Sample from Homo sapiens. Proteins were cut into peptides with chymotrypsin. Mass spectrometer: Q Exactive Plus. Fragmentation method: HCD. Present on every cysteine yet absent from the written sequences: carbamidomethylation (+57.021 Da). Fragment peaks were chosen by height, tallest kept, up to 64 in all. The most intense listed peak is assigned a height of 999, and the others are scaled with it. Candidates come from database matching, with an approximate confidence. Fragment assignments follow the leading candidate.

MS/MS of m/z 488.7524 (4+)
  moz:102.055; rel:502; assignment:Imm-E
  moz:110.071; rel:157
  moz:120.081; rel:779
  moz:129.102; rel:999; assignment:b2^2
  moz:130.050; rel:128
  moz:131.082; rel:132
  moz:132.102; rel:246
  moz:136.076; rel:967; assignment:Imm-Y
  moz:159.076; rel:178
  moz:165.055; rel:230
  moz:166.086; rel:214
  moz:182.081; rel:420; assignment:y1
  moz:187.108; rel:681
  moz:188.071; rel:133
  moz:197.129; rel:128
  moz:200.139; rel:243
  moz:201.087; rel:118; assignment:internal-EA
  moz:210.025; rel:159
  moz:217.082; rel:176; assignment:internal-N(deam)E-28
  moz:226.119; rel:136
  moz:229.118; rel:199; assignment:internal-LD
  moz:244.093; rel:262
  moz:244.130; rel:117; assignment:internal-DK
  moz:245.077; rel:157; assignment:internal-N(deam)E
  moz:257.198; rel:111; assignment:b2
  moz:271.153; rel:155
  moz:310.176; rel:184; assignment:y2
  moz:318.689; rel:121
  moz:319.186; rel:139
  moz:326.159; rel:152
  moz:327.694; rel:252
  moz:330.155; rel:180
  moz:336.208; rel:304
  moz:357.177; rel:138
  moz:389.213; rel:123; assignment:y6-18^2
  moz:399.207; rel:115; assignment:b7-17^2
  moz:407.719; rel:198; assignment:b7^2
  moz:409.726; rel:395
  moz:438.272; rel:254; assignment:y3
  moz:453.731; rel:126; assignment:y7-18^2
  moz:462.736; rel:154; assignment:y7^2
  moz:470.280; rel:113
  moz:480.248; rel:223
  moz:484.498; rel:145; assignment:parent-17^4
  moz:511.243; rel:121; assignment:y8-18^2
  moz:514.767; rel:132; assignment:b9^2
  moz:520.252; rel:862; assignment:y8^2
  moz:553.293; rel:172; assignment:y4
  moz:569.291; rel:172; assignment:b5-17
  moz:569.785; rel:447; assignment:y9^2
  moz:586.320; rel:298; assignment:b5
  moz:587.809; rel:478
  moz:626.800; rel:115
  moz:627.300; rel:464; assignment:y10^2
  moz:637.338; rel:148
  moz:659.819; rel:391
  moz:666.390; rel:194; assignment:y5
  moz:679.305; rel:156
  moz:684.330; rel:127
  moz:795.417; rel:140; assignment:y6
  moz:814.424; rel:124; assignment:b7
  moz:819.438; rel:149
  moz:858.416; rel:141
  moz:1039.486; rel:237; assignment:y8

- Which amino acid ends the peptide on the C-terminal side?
  Tyrosine (Y).

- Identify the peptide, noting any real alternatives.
  KKEAELDVN(deam)EELDKKY (0.99)

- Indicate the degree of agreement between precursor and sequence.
  Taking 488.7519 as the calculated m/z, the error equals +1.0 ppm.

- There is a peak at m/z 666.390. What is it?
  m/z 666.390 is assigned as y5, that is, the last 5 residues (LDKKY), charge 1+.